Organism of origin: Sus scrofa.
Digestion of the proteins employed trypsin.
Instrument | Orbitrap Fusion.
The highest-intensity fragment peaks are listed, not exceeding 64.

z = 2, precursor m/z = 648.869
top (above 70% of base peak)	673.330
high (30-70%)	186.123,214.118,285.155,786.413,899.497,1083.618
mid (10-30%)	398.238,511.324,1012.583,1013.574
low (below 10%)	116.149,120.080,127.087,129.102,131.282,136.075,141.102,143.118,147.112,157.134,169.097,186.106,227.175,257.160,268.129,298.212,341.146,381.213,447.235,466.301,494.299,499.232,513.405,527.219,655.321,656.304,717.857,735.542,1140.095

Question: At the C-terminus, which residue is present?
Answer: K, that is, lysine.

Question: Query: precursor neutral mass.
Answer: Multiplying (m/z − 1.00728) by 2 gives a neutral mass of 1295.723 Da.

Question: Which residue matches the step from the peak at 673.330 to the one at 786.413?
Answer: The step is 113.083; leucine or isoleucine (L/I) has residue mass 113.084 and matches it.

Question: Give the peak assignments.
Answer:
147.112  y1 +K
447.235  y3 +NW
673.330  y5 +PE
786.413  y6 +I
899.497  y7 +L
1012.583  y8 +I
1083.618  y9 +A
214.118  b2 +NV
285.155  b3 +A
398.238  b4 +I
511.324  b5 +L
129.102  y1-H2O
655.321  y5-H2O
656.304  y5-NH3
268.129  b3-NH3
381.213  b4-NH3
494.299  b5-NH3
186.123  a2
257.160  a3
227.175  internal-IL
298.212  internal-AIL
341.146  internal-PEN

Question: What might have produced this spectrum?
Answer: NVAILIPENWK (0.99)

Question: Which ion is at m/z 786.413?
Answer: The peak at m/z 786.413 is y6: the last 6 residues (IPENWK), charge 1+.